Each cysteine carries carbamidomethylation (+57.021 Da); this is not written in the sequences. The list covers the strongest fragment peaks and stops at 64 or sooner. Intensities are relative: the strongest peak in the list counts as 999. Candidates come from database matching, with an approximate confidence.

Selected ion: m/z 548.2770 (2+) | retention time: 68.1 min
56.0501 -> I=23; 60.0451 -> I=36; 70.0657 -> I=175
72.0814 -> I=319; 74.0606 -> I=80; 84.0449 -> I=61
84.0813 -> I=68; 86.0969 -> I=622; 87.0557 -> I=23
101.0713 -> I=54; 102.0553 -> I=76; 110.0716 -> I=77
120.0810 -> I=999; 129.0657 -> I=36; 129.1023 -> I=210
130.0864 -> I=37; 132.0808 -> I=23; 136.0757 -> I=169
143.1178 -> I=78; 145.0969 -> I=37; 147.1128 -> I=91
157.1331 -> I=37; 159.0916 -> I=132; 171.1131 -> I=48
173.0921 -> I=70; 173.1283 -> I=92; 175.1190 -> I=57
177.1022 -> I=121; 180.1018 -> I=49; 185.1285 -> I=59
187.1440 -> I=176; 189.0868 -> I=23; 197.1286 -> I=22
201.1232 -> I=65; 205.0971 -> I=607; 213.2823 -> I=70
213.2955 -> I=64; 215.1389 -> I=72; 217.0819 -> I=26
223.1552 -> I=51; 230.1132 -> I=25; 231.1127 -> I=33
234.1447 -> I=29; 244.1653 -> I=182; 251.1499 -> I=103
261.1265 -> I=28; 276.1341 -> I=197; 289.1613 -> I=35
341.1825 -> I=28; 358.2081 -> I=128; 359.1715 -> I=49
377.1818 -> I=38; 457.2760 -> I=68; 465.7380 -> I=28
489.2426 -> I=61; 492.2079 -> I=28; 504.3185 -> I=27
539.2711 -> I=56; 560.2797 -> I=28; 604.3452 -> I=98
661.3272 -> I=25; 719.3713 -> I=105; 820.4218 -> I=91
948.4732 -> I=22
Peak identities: [(147.1128, "y1+ +K"), (244.1653, "y2+ +P"), (358.2081, "y3+ +N"), (457.2760, "y4+ +V"), (604.3452, "y5+ +F"), (719.3713, "y6+ +D"), (820.4218, "y7+ +T"), (948.4732, "y9+ +GA"), (205.0971, "b2+ +FG"), (276.1341, "b3+ +A"), (377.1818, "b4+ +T"), (492.2079, "b5+ +D"), (129.1023, "y1-H2O+"), (130.0864, "y1-NH3+"), (341.1825, "y3-NH3+"), (465.7380, "y9-H2O++"), (359.1715, "b4-H2O+"), (177.1022, "a2+"), (539.2711, "parent-H2O++"), (101.0713, "internal GA-CO"), (129.0657, "internal GA"), (145.0969, "internal AT-CO"), (173.0921, "internal AT"), (189.0868, "internal TD-CO"), (217.0819, "internal TD"), (230.1132, "internal GAT"), (70.0657, "immonium P"), (72.0814, "immonium V"), (74.0606, "immonium T"), (84.0813, "immonium K-NH3"), (87.0557, "immonium N"), (120.0810, "immonium F")]
Suggested sequence: FGATDFVNPK - near certain, 99%
Mods: none
Calculated monoisotopic mass: 1094.5397 Da
Mass error: -0.2 ppm
Cleavages seen: 9 of 9
Protein: S-(hydroxymethyl)glutathione dehydrogenase (CNAG_06168, J9W2Q3)
Organism: Cryptococcus neoformans

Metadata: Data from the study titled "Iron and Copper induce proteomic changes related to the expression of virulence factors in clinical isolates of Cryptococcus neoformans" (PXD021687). Sample: Cryptococcus neoformans VNI. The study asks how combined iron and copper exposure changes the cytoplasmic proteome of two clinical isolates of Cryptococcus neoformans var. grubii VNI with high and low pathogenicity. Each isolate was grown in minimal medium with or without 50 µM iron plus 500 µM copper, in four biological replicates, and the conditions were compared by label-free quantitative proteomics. Experimental condition: strain: clinical isolate 2807 (VNI); material: cytoplasmic protein extract of yeast cells; medium: minimal medium. Enzyme: trypsin. The mass spectrometer used for acquisition was Q Exactive HF.